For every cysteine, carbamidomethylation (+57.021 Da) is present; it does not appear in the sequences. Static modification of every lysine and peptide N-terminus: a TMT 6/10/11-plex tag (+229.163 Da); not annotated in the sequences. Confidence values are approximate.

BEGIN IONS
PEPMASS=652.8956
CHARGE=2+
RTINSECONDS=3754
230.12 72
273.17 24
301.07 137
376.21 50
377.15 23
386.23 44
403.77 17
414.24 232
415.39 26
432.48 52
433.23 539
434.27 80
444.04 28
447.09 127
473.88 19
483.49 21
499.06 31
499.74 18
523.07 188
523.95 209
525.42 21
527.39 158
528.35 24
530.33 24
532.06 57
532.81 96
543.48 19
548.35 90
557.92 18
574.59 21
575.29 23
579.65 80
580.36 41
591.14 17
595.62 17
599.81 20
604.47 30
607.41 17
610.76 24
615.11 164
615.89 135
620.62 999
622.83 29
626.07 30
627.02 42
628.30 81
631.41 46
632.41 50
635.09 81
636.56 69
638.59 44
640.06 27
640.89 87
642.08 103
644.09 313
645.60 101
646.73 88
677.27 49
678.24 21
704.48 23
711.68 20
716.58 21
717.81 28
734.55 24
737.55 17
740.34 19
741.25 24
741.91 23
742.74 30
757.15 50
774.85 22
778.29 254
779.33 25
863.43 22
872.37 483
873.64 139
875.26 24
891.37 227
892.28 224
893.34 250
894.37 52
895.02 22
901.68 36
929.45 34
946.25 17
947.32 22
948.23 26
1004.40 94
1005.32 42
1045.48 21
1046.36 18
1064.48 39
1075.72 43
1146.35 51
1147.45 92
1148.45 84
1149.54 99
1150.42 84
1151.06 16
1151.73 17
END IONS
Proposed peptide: AIITEDGK
Match confidence: 99%
Modifications: only the fixed ones
Error: +1.0 ppm
Matched intensity: 37%
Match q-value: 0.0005
Measured neutral mass: 1303.777 Da
Explained peaks:
  273.17 a1
  301.07 b1
  376.21 y1
  386.23 a2
  414.24 b2
  415.39 b2 13C
  433.23 y2
  434.27 y2 13C
  527.39 b3
  528.35 b3 13C
  548.35 y3
  628.30 b4
  644.09 prec-H2O++
  677.27 y4
  678.24 y4 13C
  778.29 y5
  779.33 y5 13C
  872.37 b6
  891.37 y6
  929.45 b7
  1004.40 y7
  1005.32 y7 13C

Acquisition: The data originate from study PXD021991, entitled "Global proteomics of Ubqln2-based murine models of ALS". Organisms in this study: Homo sapiens and Mus musculus. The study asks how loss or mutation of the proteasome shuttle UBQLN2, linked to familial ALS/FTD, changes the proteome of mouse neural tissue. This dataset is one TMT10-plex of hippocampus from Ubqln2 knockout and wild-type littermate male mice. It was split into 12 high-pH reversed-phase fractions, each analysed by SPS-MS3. Recorded for this sample: material: hippocampus; tmt channels: Ubqln2 knockout and wild type littermates mixed; method: TMT10-plex SPS-MS3, Orbitrap Fusion; fraction: 4. Proteolysis: trypsin. The experiment used CID for fragmentation. Expect fragment mass errors of up to 0.5 m/z.